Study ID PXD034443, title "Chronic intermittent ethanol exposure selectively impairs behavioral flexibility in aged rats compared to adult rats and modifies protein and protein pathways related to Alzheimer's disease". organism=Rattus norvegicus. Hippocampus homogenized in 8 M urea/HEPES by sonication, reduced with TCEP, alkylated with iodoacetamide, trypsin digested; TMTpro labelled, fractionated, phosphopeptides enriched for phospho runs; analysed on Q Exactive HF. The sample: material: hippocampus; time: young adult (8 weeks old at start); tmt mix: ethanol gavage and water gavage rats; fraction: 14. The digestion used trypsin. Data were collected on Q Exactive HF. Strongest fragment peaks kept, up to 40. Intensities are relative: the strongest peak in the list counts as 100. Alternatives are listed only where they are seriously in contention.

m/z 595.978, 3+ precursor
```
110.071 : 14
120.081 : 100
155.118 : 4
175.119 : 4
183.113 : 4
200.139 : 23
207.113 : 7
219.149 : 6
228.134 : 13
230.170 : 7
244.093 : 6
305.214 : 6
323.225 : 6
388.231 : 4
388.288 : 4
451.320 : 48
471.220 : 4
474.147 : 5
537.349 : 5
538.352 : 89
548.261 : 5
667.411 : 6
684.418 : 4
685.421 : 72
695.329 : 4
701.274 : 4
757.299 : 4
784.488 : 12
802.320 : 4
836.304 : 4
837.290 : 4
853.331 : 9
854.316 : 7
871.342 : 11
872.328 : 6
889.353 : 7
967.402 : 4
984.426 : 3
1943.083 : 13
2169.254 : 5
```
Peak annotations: 120.081 is F immonium, 200.139 is a2, 228.134 is b2, 244.093 is internal-NE, 305.214 is tag ion, 451.320 is y1, 471.220 is b4, 474.147 is internal-NEDD, 538.352 is y2, 667.411 is y3-18, 685.421 is y3, 701.274 is b6, 784.488 is y4, 802.320 is b7, 871.342 is b8-18, 872.328 is b8-17, 889.353 is b8, 984.426 is b9-18
Best match: NLNEDDTSLVFSK[TMTpro]
How sure: 99%
Not ruled out: -
Molecular formula: C71[13C]7H125N17[15N]2O28 | Explained intensity: 77% | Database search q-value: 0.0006 | From protein: Neurolysin, mitochondrial (Nln, P42676) | Organism: Rattus norvegicus | Measured neutral mass: 1784.912 Da | Stretches of unproven order: N1-L2, N3-E4